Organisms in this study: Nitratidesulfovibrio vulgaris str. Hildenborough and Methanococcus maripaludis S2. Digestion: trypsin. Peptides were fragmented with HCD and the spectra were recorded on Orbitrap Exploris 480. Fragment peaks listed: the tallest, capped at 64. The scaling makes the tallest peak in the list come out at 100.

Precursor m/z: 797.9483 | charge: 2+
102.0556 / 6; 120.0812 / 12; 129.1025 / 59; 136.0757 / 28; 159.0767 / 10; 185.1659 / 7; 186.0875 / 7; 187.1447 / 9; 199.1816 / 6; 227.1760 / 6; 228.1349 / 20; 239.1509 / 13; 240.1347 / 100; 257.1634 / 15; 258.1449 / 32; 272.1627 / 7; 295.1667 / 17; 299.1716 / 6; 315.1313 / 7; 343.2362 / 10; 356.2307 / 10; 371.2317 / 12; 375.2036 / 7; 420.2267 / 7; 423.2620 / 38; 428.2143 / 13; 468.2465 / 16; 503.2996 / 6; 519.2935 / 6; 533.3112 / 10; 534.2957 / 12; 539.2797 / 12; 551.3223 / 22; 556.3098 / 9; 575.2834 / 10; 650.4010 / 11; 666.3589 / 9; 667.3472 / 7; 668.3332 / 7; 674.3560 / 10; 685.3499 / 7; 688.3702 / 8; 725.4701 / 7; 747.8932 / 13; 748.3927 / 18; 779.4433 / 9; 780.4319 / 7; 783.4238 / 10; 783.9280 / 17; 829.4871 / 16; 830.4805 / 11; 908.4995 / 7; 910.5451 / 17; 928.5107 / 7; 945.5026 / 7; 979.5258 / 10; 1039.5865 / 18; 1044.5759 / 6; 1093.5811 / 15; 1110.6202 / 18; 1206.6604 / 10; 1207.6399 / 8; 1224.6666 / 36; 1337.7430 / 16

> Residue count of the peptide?
A total of 14 residues.

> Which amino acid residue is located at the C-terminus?
Leucine or isoleucine, i.e. L/I.

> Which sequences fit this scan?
{"ASVLNAELFVQKYL": 0.99}

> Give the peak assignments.
295.1667 y2, 423.2620 y3, 551.3223 y4, 910.5451 y7, 1039.5865 y8, 1110.6202 y9, 1224.6666 y10, 1337.7430 y11, 159.0767 b2, 258.1449 b3, 371.2317 b4, 556.3098 b6, 685.3499 b7, 945.5026 b9, 1044.5759 b10, 533.3112 y4-H2O, 534.2957 y4-NH3, 1093.5811 y9-NH3, 1206.6604 y10-H2O, 1207.6399 y10-NH3, 240.1347 b3-H2O, 468.2465 b5-NH3, 539.2797 b6-NH3, 667.3472 b7-H2O, 668.3332 b7-NH3, 780.4319 b8-H2O, 343.2362 a4, 186.0875 internal NA, 228.1349 internal LN, 257.1634 internal QK, 299.1716 internal LNA, 315.1313 internal NAE, 356.2307 internal VQK, 375.2036 internal FVQ, 420.2267 internal QKY, 428.2143 internal LNAE, 503.2996 internal FVQK, 519.2935 internal VQKY, 102.0556 immonium E, 120.0812 immonium F, 136.0757 immonium Y

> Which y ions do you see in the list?
y2, y3, y4, y7, y8, y9, y10 and y11.